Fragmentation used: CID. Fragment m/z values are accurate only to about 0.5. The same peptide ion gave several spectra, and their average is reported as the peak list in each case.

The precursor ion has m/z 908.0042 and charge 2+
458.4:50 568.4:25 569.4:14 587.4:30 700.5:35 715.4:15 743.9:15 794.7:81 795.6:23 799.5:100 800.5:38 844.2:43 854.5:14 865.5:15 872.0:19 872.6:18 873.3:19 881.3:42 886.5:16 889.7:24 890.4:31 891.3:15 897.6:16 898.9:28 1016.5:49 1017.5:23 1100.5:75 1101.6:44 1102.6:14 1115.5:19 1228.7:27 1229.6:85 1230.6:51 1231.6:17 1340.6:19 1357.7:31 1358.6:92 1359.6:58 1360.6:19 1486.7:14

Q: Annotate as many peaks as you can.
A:
458.4  y4
587.4  y5
700.5  y6
799.5  y7
1100.5  y9
1229.6  y10
1358.6  y11
1486.7  y12
743.9  y12^2
794.7  y13^2
844.2  y14^2
715.4  b6
1016.5  b8
1115.5  b9
1228.7  b10
1357.7  b11
897.6  y8-NH3
568.4  b5-H2O
1340.6  b11-NH3 or y11-H2O
898.9  prec-H2O^2
800.5  y7 iso1
1017.5  b8 iso1
1101.6  y9 iso1
1230.6  y10 iso1
1359.6  y11 iso1

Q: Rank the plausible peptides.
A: {"KVTKEEWDVIEGLIR": "high"}

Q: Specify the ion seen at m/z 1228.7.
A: Peak m/z 1228.7 -> b10: the first 10 residues (KVTKEEWDVI), charge 1+.

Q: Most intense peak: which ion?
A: The signal at m/z 799.5 is annotated y7: the last 7 residues (VIEGLIR), charge 1+.